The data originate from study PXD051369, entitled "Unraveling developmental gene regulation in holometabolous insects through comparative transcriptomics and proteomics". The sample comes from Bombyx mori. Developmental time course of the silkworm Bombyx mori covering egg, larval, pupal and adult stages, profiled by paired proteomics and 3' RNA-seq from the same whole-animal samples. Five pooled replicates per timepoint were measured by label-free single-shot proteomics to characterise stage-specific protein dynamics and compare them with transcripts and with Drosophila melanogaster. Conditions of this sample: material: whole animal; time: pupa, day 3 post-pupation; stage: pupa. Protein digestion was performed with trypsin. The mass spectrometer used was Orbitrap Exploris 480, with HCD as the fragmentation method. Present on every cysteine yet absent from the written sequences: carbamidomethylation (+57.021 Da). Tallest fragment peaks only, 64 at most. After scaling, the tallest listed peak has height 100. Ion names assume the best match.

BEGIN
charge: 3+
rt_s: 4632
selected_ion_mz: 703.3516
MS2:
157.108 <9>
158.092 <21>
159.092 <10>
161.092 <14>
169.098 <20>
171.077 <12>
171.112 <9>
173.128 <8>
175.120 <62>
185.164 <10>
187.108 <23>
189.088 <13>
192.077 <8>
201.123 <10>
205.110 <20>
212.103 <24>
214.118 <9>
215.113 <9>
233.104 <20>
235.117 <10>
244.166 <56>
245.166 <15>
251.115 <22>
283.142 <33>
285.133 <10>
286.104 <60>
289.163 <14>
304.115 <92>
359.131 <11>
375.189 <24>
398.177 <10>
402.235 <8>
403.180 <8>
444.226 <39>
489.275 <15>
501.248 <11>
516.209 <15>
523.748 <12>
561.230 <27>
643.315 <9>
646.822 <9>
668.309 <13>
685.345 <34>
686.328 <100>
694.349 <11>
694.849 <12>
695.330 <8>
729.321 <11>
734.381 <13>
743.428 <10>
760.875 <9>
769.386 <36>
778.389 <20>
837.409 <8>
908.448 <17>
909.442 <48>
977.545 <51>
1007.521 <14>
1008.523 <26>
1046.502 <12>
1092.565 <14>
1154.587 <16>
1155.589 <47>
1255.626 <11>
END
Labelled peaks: y2 = 244.166; y4 = 402.235; y7 = 743.428; y9 = 977.545; y9^2 = 489.275; y10 = 1092.565; y11 = 1255.626; y14^2 = 769.386; b2 = 189.088; b3 = 304.115; b4 = 403.180; y14-17^2 = 760.875; b2-18 = 171.077; b3-18 = 286.104; a2 = 161.092; a4 = 375.189; int(APN) = 283.142; int(PNAYD) = 561.230
Call: TSDVPAPNAYDPHLLDGTPK (confidence 99%)
Formula: C93H142N24O32; Precursor error: +5.1 ppm; Share of listed intensity explained: 36%; Bond coverage: 10 of 19; Measured neutral mass: 2107.033 Da